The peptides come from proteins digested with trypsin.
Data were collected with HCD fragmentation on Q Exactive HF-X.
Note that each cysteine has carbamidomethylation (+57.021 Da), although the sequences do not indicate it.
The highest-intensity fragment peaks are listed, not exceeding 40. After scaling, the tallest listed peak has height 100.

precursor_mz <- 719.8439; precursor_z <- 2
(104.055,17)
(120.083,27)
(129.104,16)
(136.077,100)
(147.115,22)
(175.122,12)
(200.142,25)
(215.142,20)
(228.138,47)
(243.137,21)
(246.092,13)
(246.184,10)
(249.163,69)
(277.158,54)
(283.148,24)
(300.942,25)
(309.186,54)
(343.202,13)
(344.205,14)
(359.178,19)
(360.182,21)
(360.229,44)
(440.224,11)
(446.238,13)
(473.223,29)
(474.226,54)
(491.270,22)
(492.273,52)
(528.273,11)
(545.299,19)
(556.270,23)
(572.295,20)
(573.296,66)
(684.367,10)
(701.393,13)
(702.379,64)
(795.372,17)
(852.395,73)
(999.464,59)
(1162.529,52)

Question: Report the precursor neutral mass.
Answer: The m/z less the proton mass (1.00728), all multiplied by 2, is 1437.673 Da.

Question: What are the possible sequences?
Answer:
1) LYYFGGYEAAER, high, 99%

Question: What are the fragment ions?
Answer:
Imm-Y 136.077
y8 852.395
a2 249.163
y9 999.464
b2 277.158
y10 1162.529
Imm-F 120.083
y7 795.372
y4 446.238
y1 175.122
b3 440.224